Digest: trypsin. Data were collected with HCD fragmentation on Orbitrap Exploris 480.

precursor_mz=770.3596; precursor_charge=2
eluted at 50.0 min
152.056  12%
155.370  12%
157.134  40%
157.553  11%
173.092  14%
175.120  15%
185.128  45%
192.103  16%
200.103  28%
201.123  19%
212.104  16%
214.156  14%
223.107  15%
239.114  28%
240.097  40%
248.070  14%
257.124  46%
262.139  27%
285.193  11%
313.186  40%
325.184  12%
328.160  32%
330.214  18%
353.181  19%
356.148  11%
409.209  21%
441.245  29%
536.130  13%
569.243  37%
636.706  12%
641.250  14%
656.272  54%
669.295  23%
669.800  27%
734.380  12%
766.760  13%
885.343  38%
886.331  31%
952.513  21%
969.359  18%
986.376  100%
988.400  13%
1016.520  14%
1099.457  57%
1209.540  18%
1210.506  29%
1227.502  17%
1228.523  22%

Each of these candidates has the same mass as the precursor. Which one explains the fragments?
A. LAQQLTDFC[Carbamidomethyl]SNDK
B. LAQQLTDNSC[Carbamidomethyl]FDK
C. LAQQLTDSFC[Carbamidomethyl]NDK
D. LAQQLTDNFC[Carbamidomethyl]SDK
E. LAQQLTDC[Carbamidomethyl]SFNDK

B = LAQQLTDNSC[Carbamidomethyl]FDK.

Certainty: 99%
Fragment matches: {"y8": 986.376, "y9": 1099.457, "y5": 656.272, "int QQ": 257.124, "b2": 185.128, "b3": 313.186, "a2": 157.134, "y7": 885.343, "y4": 569.243, "int AQQ": 328.160, "y10-NH3": 1210.506, "b4": 441.245, "int AQ": 200.103, "y11-H2O++ isotope": 669.800, "y2": 262.139, "y11-H2O++": 669.295, "y3": 409.209, "y10-H2O": 1209.540, "y8-NH3": 969.359, "int SC[Carbamidomethyl]": 248.070, "a3": 285.193}